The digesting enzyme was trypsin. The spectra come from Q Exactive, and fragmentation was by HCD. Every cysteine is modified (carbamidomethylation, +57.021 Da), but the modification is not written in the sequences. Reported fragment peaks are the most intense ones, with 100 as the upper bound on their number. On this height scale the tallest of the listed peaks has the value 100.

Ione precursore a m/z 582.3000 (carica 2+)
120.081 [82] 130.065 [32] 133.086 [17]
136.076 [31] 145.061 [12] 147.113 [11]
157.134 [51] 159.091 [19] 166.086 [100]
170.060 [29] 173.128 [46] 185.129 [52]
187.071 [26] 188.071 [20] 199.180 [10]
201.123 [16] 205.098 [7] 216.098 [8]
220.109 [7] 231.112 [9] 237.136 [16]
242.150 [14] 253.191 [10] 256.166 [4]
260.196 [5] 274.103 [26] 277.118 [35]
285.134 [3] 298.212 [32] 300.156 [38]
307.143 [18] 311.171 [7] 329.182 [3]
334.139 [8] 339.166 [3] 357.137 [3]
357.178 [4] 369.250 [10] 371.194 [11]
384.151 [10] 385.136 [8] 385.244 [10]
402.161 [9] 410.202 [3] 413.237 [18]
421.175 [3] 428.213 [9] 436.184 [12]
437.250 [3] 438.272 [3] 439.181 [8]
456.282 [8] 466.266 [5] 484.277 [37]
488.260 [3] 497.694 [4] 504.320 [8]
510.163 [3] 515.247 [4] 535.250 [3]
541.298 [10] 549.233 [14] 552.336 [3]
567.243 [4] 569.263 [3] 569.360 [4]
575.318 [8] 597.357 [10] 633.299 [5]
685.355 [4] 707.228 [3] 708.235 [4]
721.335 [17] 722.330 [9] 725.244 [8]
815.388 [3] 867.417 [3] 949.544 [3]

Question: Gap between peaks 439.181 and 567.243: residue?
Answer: The gap amounts to 128.062; the matching residue is glutamine (Q) at residue mass 128.059.

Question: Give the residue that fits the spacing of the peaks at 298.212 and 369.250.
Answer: That is a gap of 71.038, so it matches alanine (A) (residue mass 71.037).

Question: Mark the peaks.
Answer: 166.086 -> y1, 120.081 -> immonium F, 185.129 -> b2, 157.134 -> a2, 300.156 -> LAD internal, 484.277 -> b5, 277.118 -> y2-H2O, 298.212 -> b3, 187.071 -> AD internal, 274.103 -> SGE internal, 413.237 -> ILAD internal, 549.233 -> y5-H2O, 242.150 -> IQ internal, 145.061 -> SG internal, 597.357 -> b6, 369.250 -> b4, 428.213 -> ADIQ internal, 402.161 -> QSGE internal, 216.098 -> QS internal, 334.139 -> y3-H2O, 439.181 -> y4, 456.282 -> a5, 311.171 -> IQS-H2O internal, 466.266 -> b5-H2O, 357.178 -> DIQ internal, 567.243 -> y5, 421.175 -> y4-H2O, 329.182 -> IQS internal

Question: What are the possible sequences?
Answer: AILADIQSGEF
Certainty: 0.99

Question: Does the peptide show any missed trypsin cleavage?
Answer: None present.